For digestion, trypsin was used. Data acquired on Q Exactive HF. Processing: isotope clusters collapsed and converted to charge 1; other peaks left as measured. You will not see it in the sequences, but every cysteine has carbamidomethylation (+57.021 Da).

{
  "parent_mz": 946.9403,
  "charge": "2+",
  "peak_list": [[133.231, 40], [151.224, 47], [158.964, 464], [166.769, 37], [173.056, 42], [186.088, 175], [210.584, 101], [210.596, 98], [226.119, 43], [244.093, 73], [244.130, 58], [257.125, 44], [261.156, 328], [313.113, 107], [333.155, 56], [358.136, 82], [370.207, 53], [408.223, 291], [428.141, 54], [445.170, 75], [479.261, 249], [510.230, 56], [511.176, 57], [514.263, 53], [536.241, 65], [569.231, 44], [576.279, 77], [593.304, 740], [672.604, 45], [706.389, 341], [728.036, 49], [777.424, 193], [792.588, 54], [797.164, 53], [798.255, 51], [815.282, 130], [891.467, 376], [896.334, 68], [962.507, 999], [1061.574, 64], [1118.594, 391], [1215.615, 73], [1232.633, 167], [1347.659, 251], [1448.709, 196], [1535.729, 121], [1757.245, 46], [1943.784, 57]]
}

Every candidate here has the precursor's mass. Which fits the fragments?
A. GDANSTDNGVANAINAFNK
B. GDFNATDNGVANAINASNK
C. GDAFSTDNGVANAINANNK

Answer: A
Count the b and y ions that match: 17 for A, 2 for B and 3 for C.

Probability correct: 0.99
Matched peaks: 261.156 = y2, 408.223 = y3, 479.261 = y4, 593.304 = y5, 706.389 = y6, 777.424 = y7, 891.467 = y8, 962.507 = y9, 1061.574 = y10, 1118.594 = y11, 1232.633 = y12, 1347.659 = y13, 1448.709 = y14, 173.056 = b2, 244.093 = b3, 358.136 = b4, 445.170 = b5, 244.130 = y2-NH3, 576.279 = y5-NH3, 1215.615 = y12-NH3, 428.141 = b5-NH3, 815.282 = b9-NH3, 186.088 = int(AN), 257.125 = int(ANA), 333.155 = int(NAF), 370.207 = int(ANAI)